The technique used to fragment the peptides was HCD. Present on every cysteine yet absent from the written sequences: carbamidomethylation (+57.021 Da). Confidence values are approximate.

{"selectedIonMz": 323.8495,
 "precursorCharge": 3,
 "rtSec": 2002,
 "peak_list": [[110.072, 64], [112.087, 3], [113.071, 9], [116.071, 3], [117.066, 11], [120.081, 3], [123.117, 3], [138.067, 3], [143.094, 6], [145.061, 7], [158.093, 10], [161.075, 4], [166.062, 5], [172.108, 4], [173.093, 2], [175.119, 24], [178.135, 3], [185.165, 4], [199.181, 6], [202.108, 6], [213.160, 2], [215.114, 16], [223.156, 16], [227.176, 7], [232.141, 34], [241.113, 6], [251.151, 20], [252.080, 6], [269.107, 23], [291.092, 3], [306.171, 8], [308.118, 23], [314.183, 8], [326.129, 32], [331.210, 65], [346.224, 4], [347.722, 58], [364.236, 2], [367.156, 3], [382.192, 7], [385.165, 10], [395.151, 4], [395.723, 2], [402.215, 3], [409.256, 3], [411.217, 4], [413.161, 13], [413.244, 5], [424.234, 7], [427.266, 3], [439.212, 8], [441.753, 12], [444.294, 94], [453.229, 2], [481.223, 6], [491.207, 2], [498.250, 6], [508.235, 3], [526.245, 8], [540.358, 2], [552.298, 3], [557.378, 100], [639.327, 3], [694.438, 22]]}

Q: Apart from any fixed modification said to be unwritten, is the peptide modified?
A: None to report.

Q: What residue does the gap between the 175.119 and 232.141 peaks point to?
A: The two peaks differ by 57.022; this matches glycine (G), residue mass 57.021.

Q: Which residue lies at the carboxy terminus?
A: R, that is, arginine.

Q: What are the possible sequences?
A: SGMHLLVGR (99%)

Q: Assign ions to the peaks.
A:
ion	m/z
imm H	110.07
imm R-NH3	112.09
a2+	117.07
b2+	145.06
y1-NH3+	158.09
y1+	175.12
int LV-CO	185.17
int LL-CO	199.18
int LV	213.16
y2-NH3+	215.11
int HL-CO	223.16
int LL	227.18
y2+	232.14
int MH-CO	241.11
int HL	251.15
int MH	269.11
y3-NH3+	314.18
int GMH	326.13
y3+	331.21
y6++	347.72
int HLL	364.24
int MHL	382.19
a4+	385.17
b4-H2O+	395.15
b4+	413.16
y7++	413.24
y4-NH3+	427.27
int GMHL	439.21
y8++	441.75
y4+	444.29
a5+	498.25
b5-H2O+	508.24
b5+	526.25
y5+	557.38
b6+	639.33
y6+	694.44